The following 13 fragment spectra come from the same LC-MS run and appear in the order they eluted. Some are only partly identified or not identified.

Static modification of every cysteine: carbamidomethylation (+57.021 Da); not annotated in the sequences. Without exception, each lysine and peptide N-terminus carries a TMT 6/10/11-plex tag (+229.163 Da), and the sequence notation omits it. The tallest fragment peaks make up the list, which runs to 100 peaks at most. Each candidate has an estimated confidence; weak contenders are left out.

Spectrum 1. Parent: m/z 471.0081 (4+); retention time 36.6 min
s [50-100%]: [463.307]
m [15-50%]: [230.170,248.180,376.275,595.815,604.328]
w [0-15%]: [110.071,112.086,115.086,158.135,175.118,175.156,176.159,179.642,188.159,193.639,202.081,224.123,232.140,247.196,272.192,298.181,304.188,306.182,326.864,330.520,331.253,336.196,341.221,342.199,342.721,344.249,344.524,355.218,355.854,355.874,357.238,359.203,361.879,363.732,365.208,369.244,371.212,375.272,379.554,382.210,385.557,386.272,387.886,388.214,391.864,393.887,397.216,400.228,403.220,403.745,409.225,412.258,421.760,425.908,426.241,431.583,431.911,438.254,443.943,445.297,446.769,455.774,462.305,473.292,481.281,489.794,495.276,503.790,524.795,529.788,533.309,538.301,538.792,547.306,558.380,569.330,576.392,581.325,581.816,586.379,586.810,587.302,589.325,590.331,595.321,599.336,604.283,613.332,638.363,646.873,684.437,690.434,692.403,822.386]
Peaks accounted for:
112.086 → imm R-NH3
193.639 → b1++
230.170 → whole tag
355.218 → b4-NH3++
363.732 → b4++
376.275 → y1
386.272 → b1
403.745 → b5-NH3++
412.258 → b5++
445.297 → y2-H2O
446.769 → b6-H3PO4++
463.307 → y2
503.790 → b7-H3PO4++
547.306 → b8-H3PO4++
558.380 → y3-H2O
576.392 → y3
604.328 → b9-H3PO4++
690.434 → y4
Top hit: RPSRPS[+79.9663]NSNISK (85%) or RPSRPSNS[+79.9663]NISK (10%) or RPS[+79.9663]RPSNSNISK (5%)
Source protein: Putative ATP-dependent RNA helicase DHX57 (DHX57, Q6P158)

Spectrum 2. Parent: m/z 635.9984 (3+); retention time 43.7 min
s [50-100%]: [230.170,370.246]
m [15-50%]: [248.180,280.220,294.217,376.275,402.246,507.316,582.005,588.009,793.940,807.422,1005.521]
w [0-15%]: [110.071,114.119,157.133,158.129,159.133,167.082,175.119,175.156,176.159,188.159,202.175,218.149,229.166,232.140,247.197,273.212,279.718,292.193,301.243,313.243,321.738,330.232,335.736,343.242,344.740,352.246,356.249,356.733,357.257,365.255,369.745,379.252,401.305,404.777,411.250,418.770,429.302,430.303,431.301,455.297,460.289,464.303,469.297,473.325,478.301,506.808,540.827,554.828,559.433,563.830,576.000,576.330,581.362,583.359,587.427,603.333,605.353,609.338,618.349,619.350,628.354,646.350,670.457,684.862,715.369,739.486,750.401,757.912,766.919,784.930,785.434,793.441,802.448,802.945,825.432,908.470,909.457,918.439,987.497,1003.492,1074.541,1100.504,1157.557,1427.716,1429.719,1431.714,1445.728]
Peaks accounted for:
230.170 → whole tag
294.217 → b1++
376.275 → y1
402.246 → b3-H3PO4++
507.316 → y2
559.433 → a1
587.427 → b1
603.333 → prec-H3PO4+++
618.349 → y3-H2O
750.401 → y4
807.422 → y5
908.470 → y6
1005.521 → y7
1074.541 → y8-H3PO4
Top hit: KM[+15.9949]S[+79.9663]PTGNEMK (99%)
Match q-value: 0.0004; Source protein: Sciellin (SCEL, O95171)

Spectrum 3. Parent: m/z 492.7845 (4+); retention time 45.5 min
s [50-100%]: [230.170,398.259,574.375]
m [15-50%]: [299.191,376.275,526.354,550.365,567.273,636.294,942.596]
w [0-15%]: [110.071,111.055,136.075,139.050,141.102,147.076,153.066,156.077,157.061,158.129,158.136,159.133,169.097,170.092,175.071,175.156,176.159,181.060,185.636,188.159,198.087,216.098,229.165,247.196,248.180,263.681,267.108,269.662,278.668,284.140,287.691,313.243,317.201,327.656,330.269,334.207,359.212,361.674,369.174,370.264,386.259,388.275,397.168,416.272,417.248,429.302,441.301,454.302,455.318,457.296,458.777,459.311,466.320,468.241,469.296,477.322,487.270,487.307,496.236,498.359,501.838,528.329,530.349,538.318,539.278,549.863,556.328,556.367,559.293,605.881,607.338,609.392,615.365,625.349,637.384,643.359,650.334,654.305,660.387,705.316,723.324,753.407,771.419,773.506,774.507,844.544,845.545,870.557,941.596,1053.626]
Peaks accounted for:
141.102 → internal PA-CO
147.076 → internal SS-CO
157.061 → internal SS-H2O
169.097 → internal PA
175.071 → internal SS
198.087 → internal SQ-H2O
216.098 → internal SQ
230.170 → whole tag
287.691 → y3++
369.174 → a1
376.275 → y1
397.168 → b1
398.259 → b2-H3PO4
429.302 → internal AK
455.318 → internal KP
459.311 → y2-H2O
466.320 → y4++
468.241 → a2
469.296 → b3-H3PO4
477.322 → y2
496.236 → b2
501.838 → y5++
526.354 → internal PAK
539.278 → a3
550.365 → y6++
556.328 → b4-H3PO4
556.367 → y3-H2O
567.273 → b3
574.375 → y3
605.881 → y7-NH3++
636.294 → b4-H2O
643.359 → b5-H3PO4
654.305 → b4
723.324 → b5-H2O
771.419 → b6-H3PO4
Top hit: S[+79.9663]VASSQPAKPTK (99%)
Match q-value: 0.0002; Source protein: Tight junction protein 1 (TJP1, Q07157)

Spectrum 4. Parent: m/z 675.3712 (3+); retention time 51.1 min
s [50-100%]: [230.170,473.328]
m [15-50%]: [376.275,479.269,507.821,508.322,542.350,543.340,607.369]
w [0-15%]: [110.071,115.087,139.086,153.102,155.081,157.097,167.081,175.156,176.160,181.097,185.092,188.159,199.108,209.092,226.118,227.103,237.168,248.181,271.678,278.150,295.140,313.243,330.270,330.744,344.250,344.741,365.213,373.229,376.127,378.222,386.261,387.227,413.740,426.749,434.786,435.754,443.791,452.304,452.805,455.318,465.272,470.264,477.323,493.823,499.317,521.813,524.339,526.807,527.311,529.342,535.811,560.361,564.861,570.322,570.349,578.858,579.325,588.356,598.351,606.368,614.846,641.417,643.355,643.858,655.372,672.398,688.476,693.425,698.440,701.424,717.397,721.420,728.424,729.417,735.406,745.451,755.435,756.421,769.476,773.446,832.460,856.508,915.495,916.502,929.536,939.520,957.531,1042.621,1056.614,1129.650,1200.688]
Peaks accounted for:
230.170 → whole tag
237.168 → y2++
271.678 → y3-H3PO4++
376.275 → y1
378.222 → b6-H2O++
387.227 → b6++
426.749 → b7-H2O++
435.754 → b7++
455.318 → y2-H2O
470.264 → b8-H2O++
473.328 → y2
479.269 → b8++
526.807 → b9-H2O++
527.311 → b3-NH3
535.811 → b9++
542.350 → y3-H3PO4
570.322 → b10-H2O++
579.325 → b10++
598.351 → b4-NH3
614.846 → b11++
641.417 → y4-H3PO4
643.355 → b12++
643.858 → b12++ iso1
655.372 → b5-NH3
672.398 → b5
698.440 → y5-H3PO4
735.406 → y14-H3PO4++
745.451 → a6
755.435 → b6-H2O
756.421 → b6-NH3
769.476 → y6-H3PO4
773.446 → b6
856.508 → y7-H3PO4
929.536 → a8
939.520 → b8-H2O
957.531 → b8
Top hit: RASAGTPSLSAGVS[+79.9663]PK (99%)
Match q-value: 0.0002; Source protein: Histone-lysine N-methyltransferase, H3 lysine-79 specific (DOT1L, Q8TEK3)

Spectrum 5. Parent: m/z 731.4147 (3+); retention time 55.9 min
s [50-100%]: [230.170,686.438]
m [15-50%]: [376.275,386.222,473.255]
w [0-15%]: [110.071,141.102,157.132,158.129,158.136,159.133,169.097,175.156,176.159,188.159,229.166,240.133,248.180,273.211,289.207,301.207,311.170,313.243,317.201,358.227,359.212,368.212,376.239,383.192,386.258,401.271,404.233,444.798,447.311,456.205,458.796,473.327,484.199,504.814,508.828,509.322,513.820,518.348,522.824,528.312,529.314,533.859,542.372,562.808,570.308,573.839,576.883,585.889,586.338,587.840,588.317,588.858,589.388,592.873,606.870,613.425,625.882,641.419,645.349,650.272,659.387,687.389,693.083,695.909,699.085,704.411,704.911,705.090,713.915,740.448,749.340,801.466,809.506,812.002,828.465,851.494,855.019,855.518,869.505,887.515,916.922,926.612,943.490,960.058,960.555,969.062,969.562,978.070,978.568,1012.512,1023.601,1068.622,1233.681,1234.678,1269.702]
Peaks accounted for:
230.170 → whole tag
240.133 → internal PAA
289.207 → a1
311.170 → internal PAAA
317.201 → b1
376.275 → y1
383.192 → internal PAVD
386.222 → b2-H3PO4
447.311 → y2
456.205 → a2
484.199 → b2
513.820 → b6-H3PO4++
518.348 → y3
562.808 → b6++
570.308 → b4-H3PO4
589.388 → y4
641.419 → internal PSVK
650.272 → b4-H2O
686.438 → y5
704.911 → b10-H3PO4++
749.340 → b5-H2O
801.466 → y6
809.506 → internal PSVKPA
855.019 → y13++
855.518 → y13++ iso1
1068.622 → y9
Top hit: SS[+79.9663]PSVKPAVDPAAAK (98%)
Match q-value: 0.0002; Source protein: Anamorsin (CIAPIN1, Q6FI81)

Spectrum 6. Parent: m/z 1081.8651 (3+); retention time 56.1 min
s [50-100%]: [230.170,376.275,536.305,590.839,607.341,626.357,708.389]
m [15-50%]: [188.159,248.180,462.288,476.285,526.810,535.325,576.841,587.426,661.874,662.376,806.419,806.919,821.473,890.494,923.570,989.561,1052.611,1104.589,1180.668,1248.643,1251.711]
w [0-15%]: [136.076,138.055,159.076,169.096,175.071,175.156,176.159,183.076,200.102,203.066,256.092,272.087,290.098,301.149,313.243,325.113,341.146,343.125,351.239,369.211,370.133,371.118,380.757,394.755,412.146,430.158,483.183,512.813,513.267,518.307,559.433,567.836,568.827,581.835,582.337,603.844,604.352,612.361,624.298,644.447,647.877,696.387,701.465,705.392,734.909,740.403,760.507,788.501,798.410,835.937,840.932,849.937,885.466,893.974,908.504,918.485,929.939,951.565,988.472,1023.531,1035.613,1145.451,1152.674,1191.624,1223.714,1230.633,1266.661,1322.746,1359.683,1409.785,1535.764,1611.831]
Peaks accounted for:
136.076 → imm Y
159.076 → internal AS
175.071 → internal SS
200.102 → internal QA
203.066 → internal SD
230.170 → whole tag
272.087 → internal SSD-H2O
290.098 → internal SSD
301.149 → internal TQA
351.239 → b3++
376.275 → y1
394.755 → b4++
476.285 → b5++
526.810 → b6++
536.305 → y2
559.433 → a1
581.835 → b7-H2O++
582.337 → b7-H2O++ iso1
587.426 → b1
590.839 → b7++
607.341 → y3
626.357 → b8++
644.447 → b2
661.874 → b9++
662.376 → b9++ iso1
696.387 → b10-H2O++
701.465 → b3
705.392 → b10++
708.389 → y4
760.507 → a4
788.501 → b4
806.419 → b12++
806.919 → b12++ iso1
821.473 → y5
840.932 → b13-H2O++
849.937 → b13++
890.494 → y6-H3PO4
923.570 → a5
951.565 → b5
988.472 → y6
989.561 → y7-H3PO4
1052.611 → b6
1104.589 → y8-H3PO4
1152.674 → a7
1180.668 → b7
1191.624 → y9-H3PO4
1223.714 → a8
1248.643 → y10-H3PO4
1251.711 → b8
1322.746 → b9
1409.785 → b10
1611.831 → b12
Top hit: KGGSYTQAASSDSAQGSDVS[+79.9663]LTACK (99%)
Source protein: HLA class I histocompatibility antigen, A alpha chain (HLA-A, P04439)

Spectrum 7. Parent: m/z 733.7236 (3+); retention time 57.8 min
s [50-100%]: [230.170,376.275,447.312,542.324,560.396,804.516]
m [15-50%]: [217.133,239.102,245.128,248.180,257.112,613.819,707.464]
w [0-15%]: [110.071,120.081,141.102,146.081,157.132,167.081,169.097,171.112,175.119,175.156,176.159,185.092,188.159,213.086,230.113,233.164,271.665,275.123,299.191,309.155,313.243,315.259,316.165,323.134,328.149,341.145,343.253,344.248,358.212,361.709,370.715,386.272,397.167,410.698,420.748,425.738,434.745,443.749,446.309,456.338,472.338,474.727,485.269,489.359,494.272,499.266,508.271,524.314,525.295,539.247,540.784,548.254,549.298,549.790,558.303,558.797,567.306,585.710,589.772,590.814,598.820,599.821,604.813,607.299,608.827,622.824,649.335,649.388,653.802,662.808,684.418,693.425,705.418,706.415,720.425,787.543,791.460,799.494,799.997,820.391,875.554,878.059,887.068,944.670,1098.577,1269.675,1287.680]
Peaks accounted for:
120.081 → imm F
141.102 → internal AP-CO
169.097 → internal AP
217.133 → internal PF-CO
230.113 → internal TQ
230.170 → whole tag
245.128 → internal PF
271.665 → b3-H3PO4++
316.165 → internal APF
358.212 → internal PFI
370.715 → b5-H3PO4++
376.275 → y1
386.272 → b1
410.698 → b5-H2O++
434.745 → b6-H3PO4++
447.312 → y2
474.727 → b6-H2O++
499.266 → b7-H3PO4++
539.247 → b7-H2O++
542.324 → b3-H3PO4
548.254 → b7++
549.790 → b8-H3PO4++
560.396 → y3
589.772 → b8-H2O++
613.819 → b9-H3PO4++
649.335 → b10-H3PO4++
653.802 → b9-H2O++
662.808 → b9++
707.464 → y4
804.516 → y5
820.391 → b12++
875.554 → y6
1098.577 → b8-H3PO4
Top hit: RSS[+79.9663]PTQETQAPFIAK (85%) or RS[+79.9663]SPTQETQAPFIAK (10%)
Source protein: Isoform 5 of Zinc finger protein 185 (ZNF185, O15231-5)

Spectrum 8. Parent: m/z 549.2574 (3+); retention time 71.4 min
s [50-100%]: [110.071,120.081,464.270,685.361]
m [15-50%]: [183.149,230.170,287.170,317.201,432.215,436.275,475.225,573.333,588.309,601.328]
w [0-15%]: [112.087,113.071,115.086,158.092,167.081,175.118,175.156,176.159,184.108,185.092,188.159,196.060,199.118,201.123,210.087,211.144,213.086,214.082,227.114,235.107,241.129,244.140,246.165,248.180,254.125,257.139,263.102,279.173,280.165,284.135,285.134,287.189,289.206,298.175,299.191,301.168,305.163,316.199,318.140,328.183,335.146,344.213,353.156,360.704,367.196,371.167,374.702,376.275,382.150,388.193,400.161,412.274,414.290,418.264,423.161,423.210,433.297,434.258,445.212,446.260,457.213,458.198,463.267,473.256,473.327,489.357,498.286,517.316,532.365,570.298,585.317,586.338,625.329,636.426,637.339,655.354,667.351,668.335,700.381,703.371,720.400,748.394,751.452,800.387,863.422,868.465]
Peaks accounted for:
110.071 → imm H
112.087 → imm R-NH3
120.081 → imm F
158.092 → y1-NH3
175.118 → y1
183.149 → internal PL-CO
185.092 → internal DP-CO
201.123 → internal LS
211.144 → internal PL
213.086 → internal DP
230.170 → whole tag
235.107 → internal FD-CO
244.140 → y2-H3PO4
257.139 → internal FH-CO
263.102 → internal FD
280.165 → internal PLS-H2O
285.134 → internal FH
289.206 → a1
298.175 → internal PLS
301.168 → b3++
317.201 → b1
374.702 → b4++
388.193 → y4-H3PO4
400.161 → internal HFD
423.210 → b5-H2O++
432.215 → b5++
436.275 → a2
446.260 → b2-H2O
464.270 → b2
475.225 → y5-H3PO4
573.333 → a3
588.309 → y6-H3PO4
601.328 → b3
685.361 → y7-H3PO4
720.400 → a4
748.394 → b4
800.387 → y8-H3PO4
863.422 → b5
Top hit: SFHFDPLSSGS[+79.9663]R (75%) or SFHFDPLSS[+79.9663]GSR (20%)
Source protein: Palmitoyltransferase ZDHHC5 (ZDHHC5, Q9C0B5)

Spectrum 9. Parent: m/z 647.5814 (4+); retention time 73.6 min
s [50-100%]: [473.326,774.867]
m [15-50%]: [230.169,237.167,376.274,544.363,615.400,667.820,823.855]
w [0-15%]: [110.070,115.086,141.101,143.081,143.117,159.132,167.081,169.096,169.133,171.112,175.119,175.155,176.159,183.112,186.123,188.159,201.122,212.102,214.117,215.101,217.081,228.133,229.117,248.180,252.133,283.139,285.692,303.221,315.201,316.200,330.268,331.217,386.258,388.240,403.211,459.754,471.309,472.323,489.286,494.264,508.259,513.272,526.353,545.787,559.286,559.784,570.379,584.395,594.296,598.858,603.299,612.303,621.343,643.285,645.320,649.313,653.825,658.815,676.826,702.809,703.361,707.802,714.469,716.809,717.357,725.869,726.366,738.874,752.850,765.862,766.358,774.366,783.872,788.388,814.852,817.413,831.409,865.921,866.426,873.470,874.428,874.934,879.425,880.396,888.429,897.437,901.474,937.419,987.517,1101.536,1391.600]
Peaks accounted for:
115.086 → internal AA-CO
141.101 → internal AP-CO
143.081 → internal AA
143.117 → internal VA-CO
169.096 → internal AP
171.112 → internal VA
186.123 → internal NV-CO
201.122 → internal EV-CO
214.117 → internal NV
215.101 → internal VD
217.081 → internal SE
228.133 → internal LN
229.117 → internal EV
230.169 → whole tag
237.167 → y2++
303.221 → a1
331.217 → b1
376.274 → y1
388.240 → b2
403.211 → b5++
459.754 → b6++
473.326 → y2
489.286 → b3
494.264 → b7-H3PO4++
526.353 → y3-H2O
544.363 → y3
559.784 → b8-H3PO4++
603.299 → b9-H3PO4++
615.400 → y4
643.285 → b9-H2O++
649.313 → b4
667.820 → b10-H3PO4++
707.802 → b10-H2O++
714.469 → y5
716.809 → b10++
717.357 → b11-H3PO4++
774.867 → b12-H3PO4++
788.388 → b5-NH3
814.852 → b12-H2O++
823.855 → b12++
831.409 → b13-H3PO4++
880.396 → b13++
888.429 → b14-H3PO4++
901.474 → b6-NH3
937.419 → b14++
987.517 → b7-H3PO4
Top hit: TGTCRIS[+79.9663]MSEVDLNVAAPK (99%)
Source protein: Neuroblast differentiation-associated protein AHNAK (AHNAK, Q09666)

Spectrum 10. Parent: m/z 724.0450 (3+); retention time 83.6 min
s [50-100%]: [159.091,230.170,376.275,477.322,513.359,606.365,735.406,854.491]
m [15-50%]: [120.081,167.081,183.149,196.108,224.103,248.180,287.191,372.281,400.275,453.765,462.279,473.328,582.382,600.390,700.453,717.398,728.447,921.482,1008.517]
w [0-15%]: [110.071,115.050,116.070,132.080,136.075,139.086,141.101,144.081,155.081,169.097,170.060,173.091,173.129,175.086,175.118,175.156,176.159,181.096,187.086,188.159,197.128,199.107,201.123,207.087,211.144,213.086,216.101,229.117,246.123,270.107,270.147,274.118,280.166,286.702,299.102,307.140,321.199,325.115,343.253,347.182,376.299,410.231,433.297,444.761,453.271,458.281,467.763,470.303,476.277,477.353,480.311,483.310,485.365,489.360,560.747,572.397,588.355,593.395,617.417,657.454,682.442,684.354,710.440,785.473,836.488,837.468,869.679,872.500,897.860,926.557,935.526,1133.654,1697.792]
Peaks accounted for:
159.091 → imm W
173.129 → internal LS-CO
183.149 → internal PL-CO
201.123 → internal LS
211.144 → internal PL
230.170 → whole tag
246.123 → internal SW-CO
274.118 → internal SW
287.191 → b1
372.281 → a2
376.275 → y1
400.275 → b2
477.322 → y2
485.365 → a3
513.359 → b3
572.397 → a4
582.382 → b4-H2O
588.355 → y3-H2O
600.390 → b4
606.365 → y3
700.453 → a5
710.440 → b5-H2O
717.398 → y4-H2O
728.447 → b5
735.406 → y4
785.473 → b6
854.491 → b7-H3PO4
921.482 → y5
1008.517 → y6
Top hit: GLLSQGS[+79.9663]PLSWEETK (99%)
Source protein: Glutamate--cysteine ligase catalytic subunit (GCLC, P48506)

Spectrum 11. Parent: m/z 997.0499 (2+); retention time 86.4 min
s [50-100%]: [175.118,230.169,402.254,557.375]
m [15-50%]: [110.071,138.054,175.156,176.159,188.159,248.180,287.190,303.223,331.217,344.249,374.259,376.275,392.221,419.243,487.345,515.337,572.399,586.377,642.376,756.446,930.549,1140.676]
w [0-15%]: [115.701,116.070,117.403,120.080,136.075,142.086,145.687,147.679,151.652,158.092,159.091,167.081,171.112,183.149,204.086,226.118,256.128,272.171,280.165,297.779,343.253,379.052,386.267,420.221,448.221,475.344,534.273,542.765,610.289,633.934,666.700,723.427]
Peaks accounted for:
158.092 → y1-NH3
175.118 → y1
230.169 → whole tag
303.223 → a1
331.217 → b1
374.259 → a2
402.254 → b2
487.345 → a3
515.337 → b3
557.375 → y5
586.377 → b4
756.446 → b6-H3PO4
Top hit: TALATS[+79.9663]PITVGDLGIVR (50%) or TALAT[+79.9663]SPITVGDLGIVR (35%)
Source protein: Probable splicing factor YJU2B (YJU2B, P13994)

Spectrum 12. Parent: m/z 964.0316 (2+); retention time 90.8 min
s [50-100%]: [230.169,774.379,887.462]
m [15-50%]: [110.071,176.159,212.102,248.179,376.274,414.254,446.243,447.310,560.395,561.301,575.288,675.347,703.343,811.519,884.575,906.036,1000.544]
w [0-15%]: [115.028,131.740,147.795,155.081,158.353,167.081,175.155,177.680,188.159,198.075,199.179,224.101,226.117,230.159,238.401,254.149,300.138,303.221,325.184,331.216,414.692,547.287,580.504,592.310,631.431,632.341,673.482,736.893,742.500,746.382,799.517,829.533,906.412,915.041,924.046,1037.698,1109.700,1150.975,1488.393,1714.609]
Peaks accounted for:
230.169 → whole tag
303.221 → a1
331.216 → b1
376.274 → y1
446.243 → b2
447.310 → y2
547.287 → a3
560.395 → y3
575.288 → b3
673.482 → y4
675.347 → a4
703.343 → b4
742.500 → y5-H3PO4
746.382 → a5
774.379 → b5
829.533 → y6-H3PO4
887.462 → b6
915.041 → prec-H3PO4++
1000.544 → b7
Top hit: TDEQALLSS[+79.9663]ILAK (80%) or TDEQALLS[+79.9663]SILAK (15%)
Source protein: Ragulator complex protein LAMTOR1 (LAMTOR1, Q6IAA8)

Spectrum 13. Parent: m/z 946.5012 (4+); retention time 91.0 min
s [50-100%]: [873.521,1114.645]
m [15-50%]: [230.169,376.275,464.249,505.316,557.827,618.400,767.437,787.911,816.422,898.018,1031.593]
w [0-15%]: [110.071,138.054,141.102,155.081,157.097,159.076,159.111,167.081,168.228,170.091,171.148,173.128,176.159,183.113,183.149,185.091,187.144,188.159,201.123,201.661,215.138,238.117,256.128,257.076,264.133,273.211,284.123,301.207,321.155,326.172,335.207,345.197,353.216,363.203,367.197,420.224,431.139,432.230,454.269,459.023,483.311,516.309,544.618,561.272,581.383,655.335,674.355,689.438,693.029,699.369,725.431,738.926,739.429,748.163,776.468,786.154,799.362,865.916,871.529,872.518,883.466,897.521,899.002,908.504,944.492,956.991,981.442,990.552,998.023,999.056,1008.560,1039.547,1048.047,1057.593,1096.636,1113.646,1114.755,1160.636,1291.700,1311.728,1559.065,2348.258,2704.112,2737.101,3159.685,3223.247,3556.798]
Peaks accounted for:
155.081 → internal GP
157.097 → internal VG
159.076 → internal SA
167.081 → internal PS-H2O
173.128 → internal VT-CO
183.113 → internal VT-H2O
185.091 → internal PS
187.144 → internal TL-CO
201.123 → internal VT
215.138 → internal TL
230.169 → whole tag
238.117 → internal SAP-H2O
256.128 → internal SAP
345.197 → b1
376.275 → y1
432.230 → b2
505.316 → y2
516.309 → b5++
557.827 → b6-H3PO4++
561.272 → b3
618.400 → y3
674.355 → b4
689.438 → y4
776.468 → y5
787.911 → b10-H3PO4++
816.422 → b11-H3PO4++
873.521 → y6
956.991 → b14-H3PO4++
1114.645 → b6-H3PO4
1160.636 → y9
Top hit: DSELKT[+79.9663]PPS[+79.9663]VGPPSVTVVTLESAPSALEK (99%)
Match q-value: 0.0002; Source protein: Msx2-interacting protein (SPEN, Q96T58)

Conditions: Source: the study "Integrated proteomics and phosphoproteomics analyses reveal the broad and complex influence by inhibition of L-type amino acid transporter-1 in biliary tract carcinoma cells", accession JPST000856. This one is from Homo sapiens. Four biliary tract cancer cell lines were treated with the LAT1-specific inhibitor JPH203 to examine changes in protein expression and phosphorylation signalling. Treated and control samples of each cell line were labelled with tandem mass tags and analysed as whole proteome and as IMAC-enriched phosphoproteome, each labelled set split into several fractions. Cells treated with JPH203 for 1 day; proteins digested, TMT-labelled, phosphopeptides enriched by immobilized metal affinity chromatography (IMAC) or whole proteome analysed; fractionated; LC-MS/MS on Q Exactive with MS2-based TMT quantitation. The protease here was trypsin. The instrument was Q Exactive.